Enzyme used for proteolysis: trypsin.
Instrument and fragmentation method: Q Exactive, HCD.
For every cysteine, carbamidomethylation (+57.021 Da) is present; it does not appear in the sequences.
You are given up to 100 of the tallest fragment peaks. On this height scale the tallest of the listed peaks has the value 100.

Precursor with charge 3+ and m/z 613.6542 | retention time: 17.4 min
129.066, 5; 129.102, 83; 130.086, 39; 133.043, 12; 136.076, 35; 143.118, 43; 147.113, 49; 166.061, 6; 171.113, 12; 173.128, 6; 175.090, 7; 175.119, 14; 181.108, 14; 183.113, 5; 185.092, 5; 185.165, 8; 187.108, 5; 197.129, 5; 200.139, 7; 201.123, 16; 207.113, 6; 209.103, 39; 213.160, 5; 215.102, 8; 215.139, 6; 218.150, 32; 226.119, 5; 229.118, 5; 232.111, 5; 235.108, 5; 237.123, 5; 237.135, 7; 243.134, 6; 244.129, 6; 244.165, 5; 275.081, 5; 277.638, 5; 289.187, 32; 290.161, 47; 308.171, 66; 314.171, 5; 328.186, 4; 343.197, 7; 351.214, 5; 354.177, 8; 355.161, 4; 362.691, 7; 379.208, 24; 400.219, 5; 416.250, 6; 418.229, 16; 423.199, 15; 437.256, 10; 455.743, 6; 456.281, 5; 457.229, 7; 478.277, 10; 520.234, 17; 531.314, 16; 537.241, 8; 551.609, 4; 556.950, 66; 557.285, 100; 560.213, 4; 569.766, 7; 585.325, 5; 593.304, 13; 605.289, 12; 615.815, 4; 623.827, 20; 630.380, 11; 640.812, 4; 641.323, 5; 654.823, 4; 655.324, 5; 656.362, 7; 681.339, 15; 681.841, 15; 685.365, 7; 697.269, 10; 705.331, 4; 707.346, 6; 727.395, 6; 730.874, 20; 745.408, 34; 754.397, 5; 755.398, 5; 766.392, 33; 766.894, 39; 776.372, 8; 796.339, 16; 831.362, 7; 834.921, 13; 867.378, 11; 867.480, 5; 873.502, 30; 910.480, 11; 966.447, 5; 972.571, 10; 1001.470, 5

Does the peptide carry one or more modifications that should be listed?
None to report.

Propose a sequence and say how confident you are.
AVHAVDNCVKDVIEAAK
Match probability: 99%

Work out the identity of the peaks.
147.113: y1
218.150: y2
289.187: y3
418.229: y4
531.314: y5
630.380: y6
745.408: y7
873.502: y8
437.256: y8^2
972.571: y9
623.827: y11^2
681.339: y12^2
730.874: y13^2
766.392: y14^2
834.921: y15^2
556.950: y15^3
171.113: b2
308.171: b3
379.208: b4
478.277: b5
593.304: b6
707.346: b7
354.177: b7^2
867.378: b8
966.447: b9
605.289: b11^2
654.823: b12^2
129.102: y1-H2O
130.086: y1-NH3
200.139: y2-H2O
201.123: y2-NH3
400.219: y4-H2O
727.395: y7-H2O
290.161: b3-H2O
143.118: a2
351.214: a4
181.108: HA-CO internal
185.165: VI-CO internal
187.108: VD-CO internal
209.103: HA internal
213.160: VI internal
215.102: VD internal
215.139: IE-CO internal
237.135: VH internal
243.134: IE internal
244.129: KD internal
275.081: NC internal
314.171: IEA internal
328.186: DVI internal
343.197: VKD internal
423.199: HAVD internal
456.281: KDVI internal
457.229: DVIE internal
133.043: immonium C(cam)
557.285: y15^3 M+1
655.324: b12^2 M+1
681.841: y12^2 M+1
766.894: y14^2 M+1